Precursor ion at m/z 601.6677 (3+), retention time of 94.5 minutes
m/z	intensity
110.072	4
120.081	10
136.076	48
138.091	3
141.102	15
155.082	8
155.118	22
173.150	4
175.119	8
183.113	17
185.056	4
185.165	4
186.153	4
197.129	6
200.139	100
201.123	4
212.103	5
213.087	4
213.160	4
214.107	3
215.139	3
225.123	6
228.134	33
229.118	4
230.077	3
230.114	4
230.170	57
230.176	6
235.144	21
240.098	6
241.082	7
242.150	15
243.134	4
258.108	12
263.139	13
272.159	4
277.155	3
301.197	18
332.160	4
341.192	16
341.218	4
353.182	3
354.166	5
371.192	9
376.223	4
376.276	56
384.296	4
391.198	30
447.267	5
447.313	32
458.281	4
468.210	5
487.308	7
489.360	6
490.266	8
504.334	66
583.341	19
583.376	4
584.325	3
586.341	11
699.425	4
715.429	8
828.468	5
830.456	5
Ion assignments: 136.076 -> immonium Y | 155.082 -> internal PG | 185.165 -> internal VL-CO | 200.139 -> a2 | 201.123 -> internal LD-CO | 212.103 -> internal NP | 213.160 -> internal VL | 215.139 -> internal EL-CO | 225.123 -> internal EL-H2O | 228.134 -> b2 | 229.118 -> internal LD | 230.077 -> internal DN | 230.114 -> internal QE-CO | 230.170 -> tag ion | 235.144 -> internal YV-CO | 240.098 -> internal QE-H2O | 242.150 -> internal LQ | 243.134 -> internal EL | 258.108 -> internal QE | 263.139 -> internal YV | 277.155 -> internal IY | 301.197 -> y4++ | 341.218 -> internal VLQ | 353.182 -> internal LQE-H2O | 371.192 -> internal LQE | 376.223 -> internal IYV | 376.276 -> y1 | 391.198 -> b3 | 447.313 -> y2 | 487.308 -> y3-NH3 | 490.266 -> b4 | 504.334 -> y3 | 583.376 -> y4-H2O | 715.429 -> y5 | 830.456 -> y6
Best match: NIYVLQELDNPGAK(tmt)
Estimated probability: 0.99
Modified residues: a TMT 6/10/11-plex tag on K14 | Elemental formula: C78[13C]4H132N19[15N]O25 | Monoisotopic mass: 1801.9777 Da | Error: +2.0 ppm | Share of listed intensity explained: 74% | Bond coverage: 9 of 13 | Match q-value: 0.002 | Source protein: X-ray repair cross-complementing protein 6 (XRCC6, P12956) | Protein positions: 101-114 | Protein's organism: Homo sapiens | Neutral mass: 1801.981 Da | Residues the ladder does not order: N1-I2, L5-L8

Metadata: The sample is from Homo sapiens. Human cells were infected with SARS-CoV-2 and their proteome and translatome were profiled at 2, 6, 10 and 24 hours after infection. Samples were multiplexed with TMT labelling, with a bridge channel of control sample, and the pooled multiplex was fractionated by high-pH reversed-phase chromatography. Recorded for this sample: run type: fraction series; material: cells; fraction: 2. Enzyme: trypsin. The fragmentation method was HCD, and the measurements were made on Q Exactive HF.